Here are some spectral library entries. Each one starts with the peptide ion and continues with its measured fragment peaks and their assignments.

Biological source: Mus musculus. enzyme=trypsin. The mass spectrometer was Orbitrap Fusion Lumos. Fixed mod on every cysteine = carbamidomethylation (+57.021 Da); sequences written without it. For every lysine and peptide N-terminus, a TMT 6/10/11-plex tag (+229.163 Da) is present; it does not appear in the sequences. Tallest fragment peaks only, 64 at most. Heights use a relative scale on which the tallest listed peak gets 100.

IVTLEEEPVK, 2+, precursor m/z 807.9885
102.432 2
107.370 2
110.565 3
114.989 3
115.430 3
120.082 6
121.133 3
122.973 2
131.261 3
147.340 3
153.836 3
172.265 3
175.156 12
178.289 4
179.616 4
188.159 8
191.524 4
230.162 5
230.170 100 cleaved tag
232.848 4
248.181 4
268.039 4
300.132 5
315.259 33 a1
324.204 4
343.254 52 b1
370.866 4
376.275 55 y1
383.429 4
386.261 5
416.272 6
442.322 29 b2
475.342 10 y2
499.344 6
510.939 4
525.359 8 b3-H2O
543.370 28 b3
572.396 67 y3
572.426 6
628.459 5 a4
638.442 6 b4-H2O
656.454 16 b4
683.429 8 y4-H2O
688.974 4
701.438 14 y4
702.362 5
785.496 15 b5
788.427 4
803.833 4
812.471 5 y5-H2O
830.480 9 y5
914.537 28 b6
941.512 6 y6-H2O
959.525 14 y6
976.099 4
1015.587 7 a7
1043.580 34 b7
1072.608 11 y7
1155.642 4 y8-H2O
1173.652 17 y8
1272.723 21 y9
1385.807 7
1457.848 19
1544.791 4
Assignment confidence: 0.99

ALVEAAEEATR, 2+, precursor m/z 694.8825
102.055 6 E immonium
110.071 16
148.019 23
158.092 11 y1-NH3
173.092 8 internal AT
175.119 45 y1
175.156 9
188.159 12
195.087 10
201.086 8 internal EA
209.139 6
230.170 100 cleaved tag
239.113 6
247.196 6
259.140 18 y2-NH3
273.212 36 a1
294.156 6
301.207 69 b1
330.177 8 y3-NH3
347.203 32 y3
376.275 37
386.296 19 a2
392.741 10
414.291 73 b2
435.766 6
475.344 39
476.246 25 y4
485.364 7 a3
505.317 9
513.359 46 b3
546.307 7
574.412 23
582.380 8
583.332 12
600.391 27
614.407 6 a4
642.402 53 b4
645.377 9
676.325 10 y6
681.448 8
685.877 14 parent-H2O^2
699.460 18
711.473 8
713.439 49 b5
746.426 7
747.362 35 y7
768.491 13
784.476 40 b6
813.503 11
858.395 6 y8-H2O
876.405 27 y8
913.518 35 b7
971.570 6
975.474 33 y9
1035.517 7
1042.561 32 b8
1088.557 37 y10
1113.595 13 b9
1159.592 26
1213.611 6
1214.616 14
1230.629 16
1231.631 67
1231.732 6
Assignment confidence: 0.99

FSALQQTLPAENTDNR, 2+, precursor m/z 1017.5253
148.027 6
148.036 6
175.118 21 y1
175.156 9
188.159 8
194.092 6
194.413 7
226.618 5
230.170 83 cleaved tag
255.109 6
272.135 19 y2-NH3
289.161 100 y2
292.218 6
329.868 6
349.243 29 a1
356.302 6
363.422 6
377.238 27 b1
391.871 7
436.275 16 a2
446.256 6 b2-H2O
464.270 53 b2
465.061 5
507.311 15 a3
517.294 6 b3-H2O
535.307 68 b3
540.532 5
565.940 5
615.530 6
619.279 21 y5
620.396 6 a4
628.257 7 internal PAENTD
648.392 33 b4
665.419 7
703.839 6
748.455 9 a5
776.450 34 b5
793.476 7
850.978 7
899.382 10 y8-NH3
904.509 23 b6
916.411 37 y8
962.538 6
987.543 8 b7-H2O
999.676 6
1005.556 15 b7
1009.518 7
1020.740 6
1029.488 6 y9
1030.499 13
1037.025 6
1100.629 9 b8-H2O
1118.643 8 b8
1130.536 9 y10
1230.206 5
1259.607 7
1260.704 6
1308.254 6
1500.745 8
1657.800 7 y15
1698.884 7
1860.893 9
1877.923 14
1990.173 7
Assignment confidence: 0.99

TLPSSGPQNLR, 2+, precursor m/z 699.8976
173.149 6
175.118 32 y1
175.156 27
188.159 10
226.118 9 internal PQ
229.166 9
230.170 98 cleaved tag
248.180 18
273.211 6
286.668 6
287.191 16
301.206 8
303.222 20 a1
309.695 6
313.207 8
321.869 6
324.776 6
330.234 7
331.204 8
331.217 87 b1
372.280 6
376.276 14
385.218 10 y3-NH3
400.275 7
403.475 6
416.306 21 a2
417.472 6
430.249 6
444.301 55 b2
471.311 6
517.244 11
531.295 7
534.271 6
600.392 7 a4
610.330 9 y5-NH3
621.044 8
627.357 9 y5
628.387 7 b4
667.829 58
677.887 9
684.376 11 y6
687.424 7 a5
690.892 29 parent-H2O^2
715.417 14 b5
772.438 19 b6
858.444 12 y8
868.541 7
929.086 6
937.481 7 y9-H2O
955.494 100 y9
991.056 6
1068.579 34 y10
1111.592 9 b9
1123.622 6
1169.625 31
1177.527 8
1197.026 7
1206.630 8
1224.641 13
1236.625 7
1241.665 57
1242.558 10
1248.202 7
1348.245 8
Assignment confidence: 0.99

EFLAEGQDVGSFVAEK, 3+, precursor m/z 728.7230
120.080 29 F immonium
169.060 7
175.118 7
178.288 7
186.087 14 internal GQ
215.102 5 internal DV
219.148 8
230.170 55 cleaved tag
235.107 5 internal SF
244.092 5 internal QD
274.118 6
284.087 14
297.119 9
301.114 16 internal GQD
331.216 5 a1
345.224 13
350.476 4
353.297 4
359.212 15 b1
376.275 52 y1
395.120 5
410.224 7
412.146 6
430.157 7 internal EGQD
444.301 5
481.983 5
487.307 5 y2-H2O
505.318 38 y2
506.281 27 b2
536.942 6
560.279 7
562.318 4
576.355 100 y3
584.961 5
591.368 9 a3
615.366 6
619.365 62 b3
645.377 6
675.424 42 y4
685.814 4
686.427 9
689.386 9
690.401 71 b4
695.880 7
696.836 6
741.048 4
743.450 10
791.444 9 a5
819.445 77 b5
822.491 11 y5
876.465 22 b6
909.525 6 y6
966.544 24 y7
976.526 5 a7
1004.525 11 b7
1102.528 6 b8-NH3
1119.550 65 b8
1218.614 9 b9
1235.636 6
1344.662 12 b11-H2O
1362.674 5 b11
1391.756 17
1568.115 5
1749.331 5
Assignment confidence: 0.99